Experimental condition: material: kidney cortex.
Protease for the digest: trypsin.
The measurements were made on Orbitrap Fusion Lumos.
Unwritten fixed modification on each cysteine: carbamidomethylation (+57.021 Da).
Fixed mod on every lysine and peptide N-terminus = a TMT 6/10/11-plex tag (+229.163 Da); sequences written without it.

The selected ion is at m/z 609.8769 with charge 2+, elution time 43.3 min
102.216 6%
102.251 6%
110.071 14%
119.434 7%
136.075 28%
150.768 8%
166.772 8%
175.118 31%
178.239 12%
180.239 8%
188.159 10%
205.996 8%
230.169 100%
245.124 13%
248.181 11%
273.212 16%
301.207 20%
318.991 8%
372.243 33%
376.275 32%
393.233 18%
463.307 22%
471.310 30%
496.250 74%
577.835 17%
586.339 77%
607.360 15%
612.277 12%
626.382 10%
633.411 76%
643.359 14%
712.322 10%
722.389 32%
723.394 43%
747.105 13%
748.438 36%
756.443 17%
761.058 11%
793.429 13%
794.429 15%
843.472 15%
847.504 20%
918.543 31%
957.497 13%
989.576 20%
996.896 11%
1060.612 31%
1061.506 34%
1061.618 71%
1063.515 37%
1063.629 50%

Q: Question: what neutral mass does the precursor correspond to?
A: Mass (neutral) 1217.739 Da, computed as (m/z − 1.00728) × 2.

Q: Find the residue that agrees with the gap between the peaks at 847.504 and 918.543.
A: The spacing of 71.039 matches alanine (A), whose residue mass is 71.037.

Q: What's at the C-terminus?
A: That is lysine (K).

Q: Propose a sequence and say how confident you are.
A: AAVDGLSK [near certain, 99%]

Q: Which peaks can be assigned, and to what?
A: {"230.169": "intact tag", "273.212": "a1", "301.207": "b1", "372.243": "b2", "376.275": "y1", "463.307": "y2", "471.310": "b3", "586.339": "b4", "633.411": "y4", "643.359": "b5", "748.438": "y5", "756.443": "b6", "843.472": "b7", "847.504": "y6", "918.543": "y7"}

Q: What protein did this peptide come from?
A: Aminoacyl tRNA synthase complex-interacting multifunctional protein 2 (AIMP2, A0ABI7WM67), residues 71 to 78.

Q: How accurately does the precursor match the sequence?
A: m/z (calc) = 609.8765; error = +0.6 ppm.